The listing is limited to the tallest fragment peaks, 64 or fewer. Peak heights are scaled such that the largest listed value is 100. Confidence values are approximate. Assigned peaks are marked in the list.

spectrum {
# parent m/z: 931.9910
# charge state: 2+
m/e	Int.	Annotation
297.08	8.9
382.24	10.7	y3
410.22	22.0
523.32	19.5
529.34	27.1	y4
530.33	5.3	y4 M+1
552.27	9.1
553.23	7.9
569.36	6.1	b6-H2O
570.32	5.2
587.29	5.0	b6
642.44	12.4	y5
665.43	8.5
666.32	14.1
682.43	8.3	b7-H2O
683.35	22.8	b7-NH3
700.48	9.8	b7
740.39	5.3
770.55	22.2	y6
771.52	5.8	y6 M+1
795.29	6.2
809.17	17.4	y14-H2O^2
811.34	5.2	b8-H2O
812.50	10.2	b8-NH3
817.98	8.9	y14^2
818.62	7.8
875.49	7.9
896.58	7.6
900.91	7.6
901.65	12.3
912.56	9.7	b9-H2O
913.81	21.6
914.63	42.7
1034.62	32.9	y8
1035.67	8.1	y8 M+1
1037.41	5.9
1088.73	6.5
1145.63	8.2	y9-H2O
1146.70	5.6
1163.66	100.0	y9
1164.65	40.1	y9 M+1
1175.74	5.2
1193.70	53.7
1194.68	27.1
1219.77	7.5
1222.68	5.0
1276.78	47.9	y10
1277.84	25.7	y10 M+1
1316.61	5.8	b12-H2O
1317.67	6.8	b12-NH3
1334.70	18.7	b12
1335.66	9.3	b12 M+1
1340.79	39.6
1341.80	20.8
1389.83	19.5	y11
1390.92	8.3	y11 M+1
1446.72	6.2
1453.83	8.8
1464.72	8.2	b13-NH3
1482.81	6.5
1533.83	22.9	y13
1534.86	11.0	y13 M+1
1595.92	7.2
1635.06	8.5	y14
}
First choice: NNTGSLIETYQIFLNK(+8.01) (99%)
Formula: C77[13C]6H131N19[15N]2O27
Error: +0.5 ppm
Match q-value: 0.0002
From protein: Phosphoribosylaminoimidazole-succinocarboxamide synthase (purC, A6QFS5)
Residues the ladder does not order: G4-S5, T9-Y10, L14-K16

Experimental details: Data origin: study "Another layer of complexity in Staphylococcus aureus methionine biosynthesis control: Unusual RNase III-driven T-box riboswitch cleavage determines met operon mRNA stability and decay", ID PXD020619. Species: Staphylococcus aureus subsp. aureus str. Newman. Sample details: strain: Newman; material: cells; medium: chemically defined medium without methionine; treatment: methionine addition after methionine deprivation; dose: 10 mM methionine. The protease used was trypsin. The fragment scans are low resolution (about ±0.5 m/z).